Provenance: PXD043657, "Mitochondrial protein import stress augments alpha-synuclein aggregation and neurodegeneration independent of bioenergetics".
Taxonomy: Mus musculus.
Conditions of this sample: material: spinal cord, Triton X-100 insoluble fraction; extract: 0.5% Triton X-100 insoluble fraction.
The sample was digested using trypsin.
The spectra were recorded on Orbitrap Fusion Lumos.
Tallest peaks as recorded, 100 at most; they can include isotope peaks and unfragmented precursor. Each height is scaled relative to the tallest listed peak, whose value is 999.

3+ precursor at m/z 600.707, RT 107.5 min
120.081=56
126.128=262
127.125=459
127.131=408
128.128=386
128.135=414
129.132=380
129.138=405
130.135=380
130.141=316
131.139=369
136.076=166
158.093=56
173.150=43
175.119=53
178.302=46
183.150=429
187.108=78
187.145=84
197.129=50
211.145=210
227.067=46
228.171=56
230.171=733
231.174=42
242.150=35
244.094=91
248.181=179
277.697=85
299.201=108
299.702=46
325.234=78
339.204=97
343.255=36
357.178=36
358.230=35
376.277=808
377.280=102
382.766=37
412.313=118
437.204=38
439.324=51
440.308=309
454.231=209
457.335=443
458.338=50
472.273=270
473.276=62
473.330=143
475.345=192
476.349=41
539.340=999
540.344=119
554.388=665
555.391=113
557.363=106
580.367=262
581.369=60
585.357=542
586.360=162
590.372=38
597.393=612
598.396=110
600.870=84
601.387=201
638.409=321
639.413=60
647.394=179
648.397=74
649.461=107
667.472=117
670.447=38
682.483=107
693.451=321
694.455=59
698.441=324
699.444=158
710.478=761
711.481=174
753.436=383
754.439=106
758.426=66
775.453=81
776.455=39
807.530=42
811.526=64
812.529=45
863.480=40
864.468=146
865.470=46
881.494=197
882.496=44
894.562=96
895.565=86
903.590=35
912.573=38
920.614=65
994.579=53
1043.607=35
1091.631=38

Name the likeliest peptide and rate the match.
[TMT6plex]-GANLLLTLQGDVK[TMT6plex], high, 99%

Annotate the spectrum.
y1: 376.277
y2: 475.345
y3: 590.372
y4: 647.394
y5: 775.453
b2: 358.230
b3: 472.273
b4: 585.357
b5: 698.441
b6: 811.526
b7: 912.573
y2-H2O: 457.335
y5-NH3: 758.426
b7-H2O: 894.562
a4: 557.363
a5: 670.447
cleaved tag: 230.171
reporter: 126.128
reporter: 127.125
reporter: 127.131
reporter: 128.128
reporter: 128.135
reporter: 129.132
reporter: 129.138
reporter: 130.135
reporter: 130.141
reporter: 131.139
cleaved tag 13C: 231.174
y1 13C: 377.280
y2-H2O 13C: 458.338
b3 13C: 473.276
y2 13C: 476.349
b4 13C: 586.360
y4 13C: 648.397
b5 13C: 699.444
y5 13C: 776.455
b6 13C: 812.529
b7-H2O 13C: 895.565

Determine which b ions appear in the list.
b2, b3, b4, b5, b6 and b7.

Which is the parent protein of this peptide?
Mitogen-activated protein kinase kinase kinase kinase 2 (Map4k2, Q61161), residues 139 to 151.

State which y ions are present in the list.
y1, y2, y3, y4 and y5.